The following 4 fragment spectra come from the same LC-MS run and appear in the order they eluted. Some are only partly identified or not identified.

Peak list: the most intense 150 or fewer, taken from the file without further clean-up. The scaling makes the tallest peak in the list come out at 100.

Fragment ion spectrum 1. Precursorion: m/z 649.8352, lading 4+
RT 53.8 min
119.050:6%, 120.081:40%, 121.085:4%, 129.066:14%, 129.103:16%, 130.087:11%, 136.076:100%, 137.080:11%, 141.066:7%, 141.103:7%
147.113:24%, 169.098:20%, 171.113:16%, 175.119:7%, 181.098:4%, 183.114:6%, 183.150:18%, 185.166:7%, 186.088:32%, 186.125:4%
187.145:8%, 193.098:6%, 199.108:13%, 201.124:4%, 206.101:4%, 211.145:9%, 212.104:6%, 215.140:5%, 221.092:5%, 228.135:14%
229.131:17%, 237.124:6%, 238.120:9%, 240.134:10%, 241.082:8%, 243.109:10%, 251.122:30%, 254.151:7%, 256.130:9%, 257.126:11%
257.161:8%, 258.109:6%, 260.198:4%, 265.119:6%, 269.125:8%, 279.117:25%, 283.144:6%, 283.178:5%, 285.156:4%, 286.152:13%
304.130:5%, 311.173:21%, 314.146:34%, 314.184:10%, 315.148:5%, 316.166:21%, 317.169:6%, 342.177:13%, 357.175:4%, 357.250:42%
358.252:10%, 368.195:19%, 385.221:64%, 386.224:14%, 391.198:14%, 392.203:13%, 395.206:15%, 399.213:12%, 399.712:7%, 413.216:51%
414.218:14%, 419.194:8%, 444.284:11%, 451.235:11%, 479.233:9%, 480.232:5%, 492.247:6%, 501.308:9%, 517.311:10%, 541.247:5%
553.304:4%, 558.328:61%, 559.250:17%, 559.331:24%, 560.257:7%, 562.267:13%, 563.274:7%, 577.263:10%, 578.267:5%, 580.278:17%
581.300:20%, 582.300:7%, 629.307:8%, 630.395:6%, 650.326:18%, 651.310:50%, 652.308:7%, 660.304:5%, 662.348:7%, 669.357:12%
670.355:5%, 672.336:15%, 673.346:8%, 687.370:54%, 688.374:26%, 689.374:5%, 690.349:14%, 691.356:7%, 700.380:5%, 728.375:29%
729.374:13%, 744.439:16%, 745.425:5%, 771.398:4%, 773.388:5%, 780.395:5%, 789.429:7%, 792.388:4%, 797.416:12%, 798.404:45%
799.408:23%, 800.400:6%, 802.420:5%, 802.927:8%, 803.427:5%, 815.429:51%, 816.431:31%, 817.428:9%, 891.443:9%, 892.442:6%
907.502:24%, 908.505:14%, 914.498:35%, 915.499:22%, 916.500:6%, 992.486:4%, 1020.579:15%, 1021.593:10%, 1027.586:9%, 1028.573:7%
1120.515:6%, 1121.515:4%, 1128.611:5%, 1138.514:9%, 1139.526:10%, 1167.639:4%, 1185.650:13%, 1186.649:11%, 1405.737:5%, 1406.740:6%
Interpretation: AGGAGVPAFYTPTGYGTLVQEGGSPIK as its M+1 isotope
Confidence in the match: secure
Alternatives: none
Mods: none
Calculated monoisotopic mass: 2594.3017 Da
Cleavages seen: 21 of 26
Order not fixed by the main ion series: A1-G2, P7-A8, P12-T13, G14-Y15, G16-T17
Annotated peaks: 147.113 y1; 260.198 y2; 357.250 y3; 444.284 y4; 501.308 y5; 558.328 y6; 687.370 y7; 815.429 y8; 914.498 y9; 1027.586 y10; 1185.650 y12; 1405.737 y14; 802.420 y16++; 129.066 b2; 186.088 b3; 257.126 b4; 314.146 b5; 413.216 b6; 581.300 b8; 728.375 b9; 891.443 b10; 992.486 b11; 129.103 y1-H2O; 130.087 y1-NH3; 669.357 y7-H2O; 797.416 y8-H2O; 798.404 y8-NH3; 399.213 y8-H2O++; 1167.639 y12-H2O; 395.206 b6-H2O; 229.131 a4; 286.152 a5; 385.221 a6; 700.380 a9; 141.103 int. PA-CO; 169.098 int. PA; 171.113 int. TP-CO; 181.098 int. TP-H2O; 183.150 int. PI-CO; 187.145 int. TL-CO; 193.098 int. GY-CO; 199.108 int. TP; 211.145 int. PI; 215.140 int. TL; 221.092 int. GY; 228.135 int. VQ; 237.124 int. YT-CO; 238.120 int. PTG-H2O; 243.109 int. GGAG; 254.151 int. GVP; 256.130 int. PTG; 258.109 int. QE; 265.119 int. YT; 285.156 int. GAGV; 316.166 int. PAF; 357.175 int. VQE; 419.194 int. PTGY; 479.233 int. PAFY; 577.263 int. PTGYGT; 580.278 int. PAFYT; 120.081 imm(F); 136.076 imm(Y); 121.085 imm(F) isotope; 137.080 imm(Y) isotope; 315.148 b5 isotope; 317.169 int. PAF isotope; 358.252 y3 isotope; 386.224 a6 isotope; 399.712 y8-H2O++ isotope; 414.218 b6 isotope; 480.232 int. PAFY isotope; 559.331 y6 isotope; 578.267 int. PTGYGT isotope; 582.300 b8 isotope; 670.355 y7-H2O isotope; 688.374 y7 isotope; 689.374 y7 2nd isotope; 729.374 b9 isotope; 799.408 y8-NH3 isotope; 802.927 y16++ isotope; 803.427 y16++ 2nd isotope; 816.431 y8 isotope; 817.428 y8 2nd isotope; 892.442 b10 isotope; 915.499 y9 isotope; 916.500 y9 2nd isotope; 1186.649 y12 isotope; 1406.740 y14 isotope

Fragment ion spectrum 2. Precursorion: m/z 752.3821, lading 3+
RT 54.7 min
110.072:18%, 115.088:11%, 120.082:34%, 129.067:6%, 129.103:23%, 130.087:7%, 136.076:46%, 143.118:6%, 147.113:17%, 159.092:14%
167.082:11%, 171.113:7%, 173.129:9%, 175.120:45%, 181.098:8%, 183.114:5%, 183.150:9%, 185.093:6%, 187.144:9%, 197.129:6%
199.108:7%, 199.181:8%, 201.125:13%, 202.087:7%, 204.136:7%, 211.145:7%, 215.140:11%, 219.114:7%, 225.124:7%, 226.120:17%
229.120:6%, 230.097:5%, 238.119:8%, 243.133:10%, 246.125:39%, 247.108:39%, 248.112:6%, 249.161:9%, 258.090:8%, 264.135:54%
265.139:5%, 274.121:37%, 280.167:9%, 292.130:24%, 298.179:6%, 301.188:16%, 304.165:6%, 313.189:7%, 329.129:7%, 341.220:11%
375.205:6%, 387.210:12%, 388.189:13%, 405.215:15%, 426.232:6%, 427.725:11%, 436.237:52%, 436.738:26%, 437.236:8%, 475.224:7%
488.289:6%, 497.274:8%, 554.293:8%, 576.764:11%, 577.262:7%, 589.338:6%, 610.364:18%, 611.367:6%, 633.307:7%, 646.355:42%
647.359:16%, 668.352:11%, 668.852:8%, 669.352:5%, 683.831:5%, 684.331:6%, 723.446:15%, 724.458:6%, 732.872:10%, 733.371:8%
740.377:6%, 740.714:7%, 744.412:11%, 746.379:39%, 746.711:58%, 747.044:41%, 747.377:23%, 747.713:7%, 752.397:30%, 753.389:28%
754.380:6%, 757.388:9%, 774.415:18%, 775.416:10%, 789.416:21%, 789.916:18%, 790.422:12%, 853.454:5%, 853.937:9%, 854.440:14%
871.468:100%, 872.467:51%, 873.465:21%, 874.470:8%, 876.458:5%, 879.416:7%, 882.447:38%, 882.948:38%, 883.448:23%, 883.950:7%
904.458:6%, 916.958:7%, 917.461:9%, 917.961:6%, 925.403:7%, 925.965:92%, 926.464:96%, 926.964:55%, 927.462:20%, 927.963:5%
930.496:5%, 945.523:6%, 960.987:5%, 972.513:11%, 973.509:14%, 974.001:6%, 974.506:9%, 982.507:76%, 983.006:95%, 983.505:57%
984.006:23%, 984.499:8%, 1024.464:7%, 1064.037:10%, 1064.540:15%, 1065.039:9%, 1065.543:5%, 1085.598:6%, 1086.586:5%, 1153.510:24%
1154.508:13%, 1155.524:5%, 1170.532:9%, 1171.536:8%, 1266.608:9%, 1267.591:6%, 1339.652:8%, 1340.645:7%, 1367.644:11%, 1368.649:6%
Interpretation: QYLSGELEVELTPQGTLAER + a sodium ion in place of a proton (+21.982 Da) (site open)
Confidence in the match: probable
Alternatives: none
Annotated peaks: 175.120 y1; 304.165 y2; 375.205 y3; 488.289 y4; 589.338 y5; 646.355 y6; 774.415 y7; 871.468 y8; 436.237 y8++; 972.513 y9; 1085.598 y10; 668.352 y12++; 732.872 y13++; 789.416 y14++; 853.937 y15++; 882.447 y16++; 925.965 y17++; 982.507 y18++; 1064.037 y19++; 292.130 b2; 405.215 b3; 1170.532 b10; 757.388 y7-NH3; 853.454 y8-H2O; 854.440 y8-NH3; 427.725 y8-NH3++; 916.958 y17-H2O++; 973.509 y18-H2O++; 274.121 b2-H2O; 388.189 b3-NH3; 475.224 b4-NH3; 1153.510 b10-NH3; 1367.644 b12-NH3; 264.135 a2; 746.379 precursor-H2O+++; 746.711 precursor-NH3+++; 171.113 int. TP-CO; 173.129 int. LS-CO; 181.098 int. TP-H2O; 183.114 int. LS-H2O; 187.144 int. LT-CO; 197.129 int. LT-H2O; 199.108 int. TP; 201.125 int. LS; 215.140 int. LT; 225.124 int. EL-H2O; 226.120 int. PQ; 229.120 int. EV; 243.133 int. EL; 497.274 int. PQGTL; 136.076 imm(Y); 265.139 a2 isotope; 436.738 y8++ isotope; 437.236 y8++ 2nd isotope; 647.359 y6 isotope; 668.852 y12++ isotope; 669.352 y12++ 2nd isotope; 733.371 y13++ isotope; 747.044 precursor-NH3+++ isotope; 747.377 precursor-NH3+++ 2nd isotope; 747.713 precursor-NH3+++ 3rd isotope; 775.416 y7 isotope; 789.916 y14++ isotope; 790.422 y14++ 2nd isotope; 872.467 y8 isotope; 873.465 y8 2nd isotope; 874.470 y8 3rd isotope; 882.948 y16++ isotope; 883.448 y16++ 2nd isotope; 883.950 y16++ 3rd isotope; 917.461 y17-H2O++ isotope; 917.961 y17-H2O++ 2nd isotope; 926.464 y17++ isotope; 926.964 y17++ 2nd isotope; 927.462 y17++ 3rd isotope; 983.006 y18++ isotope; 983.505 y18++ 2nd isotope; 984.006 y18++ 3rd isotope; 1064.540 y19++ isotope; 1065.039 y19++ 2nd isotope; 1065.543 y19++ 3rd isotope; 1154.508 b10-NH3 isotope; 1171.536 b10 isotope; 1368.649 b12-NH3 isotope

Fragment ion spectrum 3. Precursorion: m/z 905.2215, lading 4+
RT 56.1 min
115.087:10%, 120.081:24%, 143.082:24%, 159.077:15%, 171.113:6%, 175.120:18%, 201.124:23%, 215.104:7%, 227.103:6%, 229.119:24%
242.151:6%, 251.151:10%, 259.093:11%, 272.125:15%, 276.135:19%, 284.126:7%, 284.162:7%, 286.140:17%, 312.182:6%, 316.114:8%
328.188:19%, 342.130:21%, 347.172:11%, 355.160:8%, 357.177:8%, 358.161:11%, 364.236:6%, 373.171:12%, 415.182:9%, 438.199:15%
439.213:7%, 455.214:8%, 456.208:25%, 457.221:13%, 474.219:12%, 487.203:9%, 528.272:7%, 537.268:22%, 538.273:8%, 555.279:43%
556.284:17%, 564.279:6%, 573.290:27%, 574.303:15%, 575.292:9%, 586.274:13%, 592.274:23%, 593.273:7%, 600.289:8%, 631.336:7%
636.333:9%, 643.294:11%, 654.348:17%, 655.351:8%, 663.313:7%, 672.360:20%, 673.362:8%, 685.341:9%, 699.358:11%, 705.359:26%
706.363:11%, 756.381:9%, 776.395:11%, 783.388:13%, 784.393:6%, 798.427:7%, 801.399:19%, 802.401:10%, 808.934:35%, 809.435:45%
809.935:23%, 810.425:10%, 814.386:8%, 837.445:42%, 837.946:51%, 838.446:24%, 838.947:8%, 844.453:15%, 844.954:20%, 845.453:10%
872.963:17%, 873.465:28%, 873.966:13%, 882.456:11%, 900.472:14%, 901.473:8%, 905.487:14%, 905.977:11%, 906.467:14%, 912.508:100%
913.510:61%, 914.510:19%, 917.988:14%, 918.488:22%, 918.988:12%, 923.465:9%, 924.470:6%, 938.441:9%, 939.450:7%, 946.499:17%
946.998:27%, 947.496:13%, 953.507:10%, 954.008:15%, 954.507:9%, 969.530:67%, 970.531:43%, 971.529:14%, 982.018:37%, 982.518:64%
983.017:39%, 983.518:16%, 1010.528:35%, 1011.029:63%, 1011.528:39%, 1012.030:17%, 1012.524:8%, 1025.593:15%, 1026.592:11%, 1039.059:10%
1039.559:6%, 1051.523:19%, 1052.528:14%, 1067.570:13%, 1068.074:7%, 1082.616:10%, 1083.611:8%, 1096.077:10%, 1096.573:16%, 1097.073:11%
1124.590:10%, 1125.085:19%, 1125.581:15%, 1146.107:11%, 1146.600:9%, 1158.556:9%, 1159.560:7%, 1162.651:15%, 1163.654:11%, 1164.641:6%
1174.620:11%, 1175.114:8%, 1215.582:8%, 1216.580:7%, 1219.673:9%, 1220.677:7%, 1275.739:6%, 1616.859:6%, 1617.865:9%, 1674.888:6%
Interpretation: AAETTVVEVE[Carbamidomethyl]EIVDIGAFAPEDIHIPQIYVHR
Confidence in the match: outside chance
Alternatives: AAETTVVEVEE[Carbamidomethyl]IVDIGAFAPEDIHIPQIYVHR (outside chance); AAETTVVEVEEIVD[Carbamidomethyl]IGAFAPEDIHIPQIYVHR (outside chance)
Annotated peaks under the best match: 175.120 y1; 312.182 y2; 912.508 y7; 1025.593 y8; 1162.651 y9; 1275.739 y10; 1616.859 y13; 808.934 y13++; 844.453 y14++; 917.988 y15++; 953.507 y16++; 982.018 y17++; 1096.077 y19++; 837.445 y29++++; 143.082 b2; 272.125 b3; 373.171 b4; 474.219 b5; 573.290 b6; 672.360 b7; 801.399 b8; 900.472 b9; 1215.582 b11; 798.427 y6-NH3; 355.160 b4-H2O; 456.208 b5-H2O; 555.279 b6-H2O; 654.348 b7-H2O; 783.388 b8-H2O; 882.456 b9-H2O; 115.087 a2; 242.151 int. IGA; 276.135 int. GAF; 286.140 int. DIG; 328.188 int. VVE; 342.130 int. PED; 347.172 int. GAFA; 357.177 int. DIGA; 358.161 int. EDI; 364.236 int. IHI; 415.182 int. EVE[Carbamidomethyl]; 455.214 int. PEDI; 528.272 int. VE[Carbamidomethyl]EI; 592.274 int. PEDIH; 705.359 int. PEDIHI; 120.081 imm(F); 556.284 b6-H2O isotope; 593.273 int. PEDIH isotope; 655.351 b7-H2O isotope; 673.362 b7 isotope; 706.363 int. PEDIHI isotope; 784.393 b8-H2O isotope; 802.401 b8 isotope; 809.435 y13++ isotope; 809.935 y13++ 2nd isotope; 844.954 y14++ isotope; 845.453 y14++ 2nd isotope; 901.473 b9 isotope; 913.510 y7 isotope; 914.510 y7 2nd isotope; 918.488 y15++ isotope; 918.988 y15++ 2nd isotope; 954.008 y16++ isotope; 954.507 y16++ 2nd isotope; 982.518 y17++ isotope; 983.017 y17++ 2nd isotope; 983.518 y17++ 3rd isotope; 1026.592 y8 isotope; 1096.573 y19++ isotope; 1097.073 y19++ 2nd isotope; 1163.654 y9 isotope; 1216.580 b11 isotope; 1617.865 y13 isotope

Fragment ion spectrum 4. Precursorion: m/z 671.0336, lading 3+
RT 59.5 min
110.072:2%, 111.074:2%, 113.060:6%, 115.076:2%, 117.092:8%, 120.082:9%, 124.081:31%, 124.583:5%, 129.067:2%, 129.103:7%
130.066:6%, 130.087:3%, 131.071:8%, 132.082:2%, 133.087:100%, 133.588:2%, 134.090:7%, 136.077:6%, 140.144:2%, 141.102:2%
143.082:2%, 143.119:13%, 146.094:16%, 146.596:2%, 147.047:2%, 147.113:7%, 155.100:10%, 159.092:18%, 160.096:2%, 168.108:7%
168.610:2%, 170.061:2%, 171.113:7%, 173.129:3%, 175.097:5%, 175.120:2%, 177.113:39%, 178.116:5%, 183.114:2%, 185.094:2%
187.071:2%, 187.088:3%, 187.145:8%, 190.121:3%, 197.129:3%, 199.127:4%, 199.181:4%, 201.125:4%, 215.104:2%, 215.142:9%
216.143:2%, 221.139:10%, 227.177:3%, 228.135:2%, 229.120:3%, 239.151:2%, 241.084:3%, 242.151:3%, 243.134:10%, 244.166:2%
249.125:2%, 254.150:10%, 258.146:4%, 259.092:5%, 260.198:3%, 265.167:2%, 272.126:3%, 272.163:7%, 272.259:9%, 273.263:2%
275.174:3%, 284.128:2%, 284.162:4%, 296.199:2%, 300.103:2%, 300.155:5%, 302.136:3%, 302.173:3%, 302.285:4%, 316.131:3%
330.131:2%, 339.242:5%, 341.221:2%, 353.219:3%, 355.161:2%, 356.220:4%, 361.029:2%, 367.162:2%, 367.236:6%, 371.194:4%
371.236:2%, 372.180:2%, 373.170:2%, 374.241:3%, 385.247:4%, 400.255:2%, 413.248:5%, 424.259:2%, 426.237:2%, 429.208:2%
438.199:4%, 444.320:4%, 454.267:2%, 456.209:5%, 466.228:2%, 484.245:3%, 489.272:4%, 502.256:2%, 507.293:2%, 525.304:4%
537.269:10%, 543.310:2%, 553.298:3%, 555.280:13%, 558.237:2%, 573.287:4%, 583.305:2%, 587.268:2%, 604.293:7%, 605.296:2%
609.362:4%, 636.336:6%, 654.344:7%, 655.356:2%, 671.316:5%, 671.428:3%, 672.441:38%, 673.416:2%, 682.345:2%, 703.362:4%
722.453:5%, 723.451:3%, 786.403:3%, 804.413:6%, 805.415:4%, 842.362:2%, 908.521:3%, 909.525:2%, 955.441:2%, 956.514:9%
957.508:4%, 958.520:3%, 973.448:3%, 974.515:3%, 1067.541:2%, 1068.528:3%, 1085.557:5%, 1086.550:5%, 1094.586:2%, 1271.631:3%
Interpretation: not identified

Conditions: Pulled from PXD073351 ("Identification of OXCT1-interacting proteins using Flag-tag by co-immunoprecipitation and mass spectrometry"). The biological material was derived from Homo sapiens. The study asks how the ketone body enzyme OXCT1, which enters the nucleus after glucose deprivation, acts in liver cancer cells and affects immunotherapy response. Flag-tagged OXCT1 or empty vector was expressed in Huh7 cells with or without glucose deprivation, and interacting proteins were identified by Flag immunoprecipitation and mass spectrometry. Conditions of this sample: strain: Huh7; material: cells; extract: Flag immunoprecipitate, in-gel trypsin digest. The proteins were cleaved with trypsin. For these measurements the instrument was Q Exactive HF-X and fragmentation was done by HCD.